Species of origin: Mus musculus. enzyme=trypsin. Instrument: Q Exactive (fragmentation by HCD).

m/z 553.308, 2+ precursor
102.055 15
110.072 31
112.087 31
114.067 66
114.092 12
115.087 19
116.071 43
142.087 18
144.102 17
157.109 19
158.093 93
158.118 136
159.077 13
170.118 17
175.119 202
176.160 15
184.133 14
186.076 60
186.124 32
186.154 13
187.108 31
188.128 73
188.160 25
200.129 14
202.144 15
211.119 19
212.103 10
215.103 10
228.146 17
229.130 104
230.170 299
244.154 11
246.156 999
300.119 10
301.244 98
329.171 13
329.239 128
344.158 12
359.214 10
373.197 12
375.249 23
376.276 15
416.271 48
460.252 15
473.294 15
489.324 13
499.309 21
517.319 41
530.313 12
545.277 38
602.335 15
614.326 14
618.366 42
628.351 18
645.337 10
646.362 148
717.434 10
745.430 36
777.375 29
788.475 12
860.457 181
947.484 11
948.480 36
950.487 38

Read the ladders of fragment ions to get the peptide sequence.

For precursor m/z 553.308 and charge 2+: neutral mass 1104.601 Da.

y-ion series, C-terminus onward, starting at 19.018 (water plus a proton):
y1 175.119: +156.101 = R
y2 246.156: +71.037 = A
y4 460.252: +214.096 = a gap that could be D + V
y(n) 777.375: +317.123 = a gap that could be M + W
Taking the last y ion from MH+ leaves 328.23 = V with the terminal +229.16

For the b series, read from the N-terminus and start from a proton (1.007):
b1 329.239: +328.232 = V with the terminal +229.16
b2 416.271: +87.032 = S
b3 517.319: +101.048 = T
b4 646.362: +129.043 = E
b5 745.430: +99.068 = V
b6 860.457: +115.027 = D
Mass difference, last b ion to MH+ minus H2O: 227.14 = a gap that could be A + R, or L/I + N, or Q + V

The spectrum is assigned to [TMT6plex]-VSTEVDAR, calculated mass 1104.598 Da.

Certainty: very high, 99%
Annotated peaks: 175.119 -> y1; 246.156 -> y2; 460.252 -> y4; 777.375 -> y7; 329.239 -> b1; 416.271 -> b2; 517.319 -> b3; 646.362 -> b4; 745.430 -> b5; 860.457 -> b6; 157.109 -> y1-H2O; 158.093 -> y1-NH3; 228.146 -> y2-H2O; 229.130 -> y2-NH3; 344.158 -> y3-NH3; 499.309 -> b3-H2O; 628.351 -> b4-H2O; 301.244 -> a1; 489.324 -> a3; 618.366 -> a4; 717.434 -> a5; 187.108 -> internal VD-CO; 215.103 -> internal VD; 102.055 -> imm. E; 112.087 -> imm. R-NH3; 230.170 -> intact tag